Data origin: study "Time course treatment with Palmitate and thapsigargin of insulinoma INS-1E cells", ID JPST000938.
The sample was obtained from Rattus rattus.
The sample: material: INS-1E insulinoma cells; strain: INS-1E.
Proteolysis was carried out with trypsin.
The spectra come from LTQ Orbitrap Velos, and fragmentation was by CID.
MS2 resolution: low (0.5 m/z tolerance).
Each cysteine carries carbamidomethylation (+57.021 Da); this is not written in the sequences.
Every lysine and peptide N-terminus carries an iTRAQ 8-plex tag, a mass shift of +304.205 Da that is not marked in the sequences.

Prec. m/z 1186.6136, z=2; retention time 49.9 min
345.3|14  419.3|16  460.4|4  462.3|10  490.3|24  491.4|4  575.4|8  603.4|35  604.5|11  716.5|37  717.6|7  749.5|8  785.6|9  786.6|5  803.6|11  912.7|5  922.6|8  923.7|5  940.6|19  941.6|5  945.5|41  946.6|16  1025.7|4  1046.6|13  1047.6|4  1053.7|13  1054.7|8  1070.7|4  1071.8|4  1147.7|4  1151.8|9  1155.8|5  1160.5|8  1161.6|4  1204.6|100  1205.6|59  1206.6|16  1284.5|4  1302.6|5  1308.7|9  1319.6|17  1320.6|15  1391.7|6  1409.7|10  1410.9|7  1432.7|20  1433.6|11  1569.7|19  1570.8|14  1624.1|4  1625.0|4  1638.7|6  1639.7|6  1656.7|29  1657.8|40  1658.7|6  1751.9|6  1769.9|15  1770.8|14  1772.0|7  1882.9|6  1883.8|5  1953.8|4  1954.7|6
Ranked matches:
- NALISHLDGTTPVCEDIGR (prob. 99%)
Modified residues: only the fixed ones | Elemental formula: C93[13C]7H166N29[15N]O34S | Calculated monoisotopic mass: 2371.2109 Da | Precursor error: +0.8 ppm | From protein: Cytochrome b-c1 complex subunit 1, mitochondrial (Uqcrc1, Q68FY0) | Order not fixed by the main ion series: P12-V13, C14-E15, I17-R19
Peak assignments: 345.3: y3, 460.4: y4, 749.5: y6, 945.5: y8, 1046.6: y9, 1147.7: y10, 1204.6: y11, 1319.6: y12, 1432.7: y13, 1569.7: y14, 1656.7: y15, 1769.9: y16, 1882.9: y17, 419.3: b1, 490.3: b2, 603.4: b3, 716.5: b4, 803.6: b5, 940.6: b6, 1053.7: b7, 1624.1: b13, 1302.6: y12-NH3, 1638.7: y15-H2O, 1751.9: y16-H2O, 922.6: b6-H2O, 1151.8: b8-NH3, 1308.7: b10-H2O, 1409.7: b11-H2O, 462.3: a2, 575.4: a3, 912.7: a6, 1025.7: a7, 785.6: y14 2+ or b5-H2O, 491.4: b2 isotope, 604.5: b3 isotope, 717.6: b4 isotope, 941.6: b6 isotope, 946.6: y8 isotope, 1047.6: y9 isotope, 1054.7: b7 isotope, 1205.6: y11 isotope, 1320.6: y12 isotope, 1433.6: y13 isotope, 1570.8: y14 isotope, 1625.0: b13 isotope, 1770.8: y16 isotope, 1883.8: y17 isotope